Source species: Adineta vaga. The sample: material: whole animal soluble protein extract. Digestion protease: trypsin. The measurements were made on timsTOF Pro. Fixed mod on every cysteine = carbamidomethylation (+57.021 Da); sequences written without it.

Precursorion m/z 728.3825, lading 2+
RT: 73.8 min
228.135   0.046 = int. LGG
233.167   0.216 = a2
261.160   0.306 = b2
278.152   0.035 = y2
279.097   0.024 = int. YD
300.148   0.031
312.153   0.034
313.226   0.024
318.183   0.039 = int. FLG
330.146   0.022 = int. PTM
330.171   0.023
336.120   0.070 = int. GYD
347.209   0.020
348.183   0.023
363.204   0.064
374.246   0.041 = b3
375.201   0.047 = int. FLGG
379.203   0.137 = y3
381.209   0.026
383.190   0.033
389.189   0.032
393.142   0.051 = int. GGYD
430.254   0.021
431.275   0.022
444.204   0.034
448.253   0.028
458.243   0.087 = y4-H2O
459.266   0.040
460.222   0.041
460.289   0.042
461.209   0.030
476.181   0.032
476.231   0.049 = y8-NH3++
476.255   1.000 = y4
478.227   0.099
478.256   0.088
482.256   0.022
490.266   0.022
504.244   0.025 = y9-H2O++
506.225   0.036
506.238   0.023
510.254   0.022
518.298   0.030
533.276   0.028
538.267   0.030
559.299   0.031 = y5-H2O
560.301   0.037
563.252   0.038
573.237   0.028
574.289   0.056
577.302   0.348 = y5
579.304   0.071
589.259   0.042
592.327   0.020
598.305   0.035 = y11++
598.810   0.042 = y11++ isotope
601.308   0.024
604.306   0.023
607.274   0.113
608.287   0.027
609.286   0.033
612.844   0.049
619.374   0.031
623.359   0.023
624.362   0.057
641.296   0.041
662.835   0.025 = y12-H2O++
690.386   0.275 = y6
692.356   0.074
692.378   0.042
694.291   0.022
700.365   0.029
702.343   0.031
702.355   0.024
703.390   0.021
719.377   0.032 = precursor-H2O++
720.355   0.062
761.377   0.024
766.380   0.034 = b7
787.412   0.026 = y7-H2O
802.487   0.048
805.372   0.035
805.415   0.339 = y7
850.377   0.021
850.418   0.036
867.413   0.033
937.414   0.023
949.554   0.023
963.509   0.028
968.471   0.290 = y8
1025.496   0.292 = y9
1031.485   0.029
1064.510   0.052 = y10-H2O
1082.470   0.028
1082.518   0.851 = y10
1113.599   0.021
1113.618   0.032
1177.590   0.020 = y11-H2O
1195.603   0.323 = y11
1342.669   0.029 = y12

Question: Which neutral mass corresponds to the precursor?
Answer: 1454.750 Da [(m/z − 1.00728) × 2].

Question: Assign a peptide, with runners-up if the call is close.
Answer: LFLGGYDLTPTMK
Match probability: 99%

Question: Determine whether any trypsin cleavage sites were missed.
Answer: No missed sites.

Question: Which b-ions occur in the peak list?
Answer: b2, b3 and b7.

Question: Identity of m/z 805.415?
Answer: m/z 805.415 is labelled y7, which refers to the last 7 residues (DLTPTMK), charge 1+.